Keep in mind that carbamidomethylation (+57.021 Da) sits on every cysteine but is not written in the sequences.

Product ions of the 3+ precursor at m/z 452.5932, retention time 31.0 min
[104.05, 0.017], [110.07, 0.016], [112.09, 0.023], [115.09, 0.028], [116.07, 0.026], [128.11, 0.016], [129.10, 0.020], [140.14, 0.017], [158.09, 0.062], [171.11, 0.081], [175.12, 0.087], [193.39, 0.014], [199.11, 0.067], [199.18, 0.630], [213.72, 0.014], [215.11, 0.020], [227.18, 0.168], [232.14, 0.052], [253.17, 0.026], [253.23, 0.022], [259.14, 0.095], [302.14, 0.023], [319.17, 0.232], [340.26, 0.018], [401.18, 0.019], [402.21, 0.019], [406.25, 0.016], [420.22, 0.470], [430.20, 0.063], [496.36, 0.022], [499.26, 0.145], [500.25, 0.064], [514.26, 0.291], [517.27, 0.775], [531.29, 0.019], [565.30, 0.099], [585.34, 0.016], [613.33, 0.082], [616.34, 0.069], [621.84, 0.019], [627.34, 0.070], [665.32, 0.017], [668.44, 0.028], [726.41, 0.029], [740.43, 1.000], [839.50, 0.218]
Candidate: LILREDVPTSGR
Est. probability: 99%
Mods: none | Error: +0.7 ppm | Matched intensity: 91% | Neutral mass: 1354.758 Da | Residues the ladder does not order: E5-D6
Fragment matches:
y1	175.12
y2	232.14
y3	319.17
y4	420.22
y5	517.27
y5(2+)	259.14
y6	616.34
y10(2+)	565.30
y11(2+)	621.84
b2	227.18
b3	340.26
b4	496.36
b6	740.43
b7	839.50
y1-NH3	158.09
y2-NH3	215.11
y3-NH3	302.14
y4-H2O	402.21
y5-H2O	499.26
y5-NH3	500.25
y11-NH3(2+)	613.33
a2	199.18
internal PT-CO	171.11
internal PT	199.11
internal RED	401.18
internal LRED	514.26
R-NH3 immonium	112.09

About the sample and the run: The material is from Microbacterium sp. Sample conditions: strain: HG3. Proteins were digested with trypsin. Measurements were performed with Q Exactive HF as the instrument.